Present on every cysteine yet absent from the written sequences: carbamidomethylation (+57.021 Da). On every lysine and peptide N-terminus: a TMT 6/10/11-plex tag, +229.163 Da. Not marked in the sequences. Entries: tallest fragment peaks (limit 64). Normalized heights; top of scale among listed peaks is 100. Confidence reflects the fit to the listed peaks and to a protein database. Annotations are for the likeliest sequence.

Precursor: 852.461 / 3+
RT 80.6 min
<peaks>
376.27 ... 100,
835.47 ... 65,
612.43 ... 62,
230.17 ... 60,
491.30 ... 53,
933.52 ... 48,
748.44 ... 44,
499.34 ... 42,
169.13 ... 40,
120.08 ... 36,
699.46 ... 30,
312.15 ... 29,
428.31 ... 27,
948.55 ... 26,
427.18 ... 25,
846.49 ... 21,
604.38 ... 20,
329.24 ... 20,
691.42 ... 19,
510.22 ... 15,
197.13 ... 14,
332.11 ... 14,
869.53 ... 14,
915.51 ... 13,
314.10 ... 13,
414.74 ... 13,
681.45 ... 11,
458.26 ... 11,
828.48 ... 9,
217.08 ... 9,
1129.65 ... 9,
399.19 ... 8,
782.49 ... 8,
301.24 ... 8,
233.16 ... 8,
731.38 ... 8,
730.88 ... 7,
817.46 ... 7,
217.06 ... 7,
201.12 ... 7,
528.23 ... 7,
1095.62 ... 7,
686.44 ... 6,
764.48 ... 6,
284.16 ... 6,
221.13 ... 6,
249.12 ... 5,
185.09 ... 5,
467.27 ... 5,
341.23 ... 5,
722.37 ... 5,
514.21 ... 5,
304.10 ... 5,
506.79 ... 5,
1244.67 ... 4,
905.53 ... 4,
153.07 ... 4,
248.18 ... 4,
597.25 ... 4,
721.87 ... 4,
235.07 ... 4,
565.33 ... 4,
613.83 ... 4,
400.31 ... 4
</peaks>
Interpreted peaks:
376.27: y1
835.47: y6
612.43: b4
230.17: whole tag
491.30: y2
933.52: b7
748.44: y5
499.34: b3
169.13: int(PV-CO)
120.08: imm. F
699.46: b5
312.15: int(PVD)
428.31: b2
948.55: y7
427.18: int(PVDD)
846.49: b6
604.38: y3
329.24: b1
691.42: y4
197.13: int(PV)
332.11: int(DDT)
869.53: b7-CH4SO
915.51: b7-H2O
314.10: int(DDT-H2O)
681.45: b5-H2O
828.48: b6-H2O
217.08: int(DT)
1129.65: b9
399.19: int(SPVD)
782.49: b6-CH4SO
301.24: a1
817.46: y6-H2O
217.06: int(SM(+15.99)-H2O)
201.12: int(LS)
528.23: int(PVDDT)
1095.62: y8
284.16: int(SPV)
221.13: int(TF-CO)
249.12: int(TF)
185.09: int(SP)
1244.67: b10
905.53: a7
235.07: int(SM(+15.99))
400.31: a2
Shortlist:
1. VVALSM(+15.99)SPVDDTFISGSLDK: very strong
PTMs: oxidation on M6 | Chemical formula: C107[13C]8H189N23[15N]2O37S | Monoisotopic mass: 2554.3606 Da | Matched intensity: 88% | Bond coverage: 17 of 19 | Protein match: WD repeat-containing protein 82 (Wdr82, Q8BFQ4) | Residues: 110-129 | Taxon: Mus musculus | Precursor neutral mass: 2554.361 Da | Residues whose order the peaks leave open: P8-V9, D11-T12

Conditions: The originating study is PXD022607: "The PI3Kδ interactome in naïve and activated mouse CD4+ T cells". Biological source: Mus musculus. The enzyme used for digestion was trypsin. These are HCD spectra acquired on Q Exactive Plus.